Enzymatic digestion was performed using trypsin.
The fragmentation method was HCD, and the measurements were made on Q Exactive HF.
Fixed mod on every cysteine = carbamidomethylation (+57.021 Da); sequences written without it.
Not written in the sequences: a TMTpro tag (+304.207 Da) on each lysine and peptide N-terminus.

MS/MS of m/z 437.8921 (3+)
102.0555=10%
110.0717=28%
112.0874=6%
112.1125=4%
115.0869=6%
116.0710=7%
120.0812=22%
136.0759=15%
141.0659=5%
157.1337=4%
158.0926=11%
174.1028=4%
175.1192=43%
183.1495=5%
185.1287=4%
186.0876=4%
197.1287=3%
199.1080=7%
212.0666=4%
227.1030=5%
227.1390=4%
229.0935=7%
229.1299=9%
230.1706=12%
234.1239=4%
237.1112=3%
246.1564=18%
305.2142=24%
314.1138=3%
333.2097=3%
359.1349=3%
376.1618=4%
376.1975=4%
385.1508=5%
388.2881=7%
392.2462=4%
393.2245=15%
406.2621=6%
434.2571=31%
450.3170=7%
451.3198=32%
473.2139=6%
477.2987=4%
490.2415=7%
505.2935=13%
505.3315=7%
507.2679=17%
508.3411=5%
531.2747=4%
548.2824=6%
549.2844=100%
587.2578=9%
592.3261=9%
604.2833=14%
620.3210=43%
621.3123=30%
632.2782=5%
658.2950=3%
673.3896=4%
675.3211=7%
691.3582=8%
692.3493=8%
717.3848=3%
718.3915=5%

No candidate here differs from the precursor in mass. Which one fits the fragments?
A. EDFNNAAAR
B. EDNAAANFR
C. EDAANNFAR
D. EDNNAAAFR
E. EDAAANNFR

C

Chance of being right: 99%
Peak labels: 102.0555 immonium E, 112.0874 immonium R-NH3, 120.0812 immonium F, 158.0926 y1-NH3, 175.1192 y1, 186.0876 internal-AN, 229.0935 internal-NN, 229.1299 y2-NH3, 246.1564 y2, 305.2142 tag ion, 376.1618 internal-NNF, 376.1975 y3-NH3, 393.2245 y3, 406.2621 a1, 434.2571 b1, 490.2415 y4-NH3, 507.2679 y4, 531.2747 b2-H2O, 549.2844 b2, 592.3261 a3, 604.2833 y5-NH3, 620.3210 b3, 621.3123 y5, 675.3211 y6-NH3, 691.3582 b4, 692.3493 y6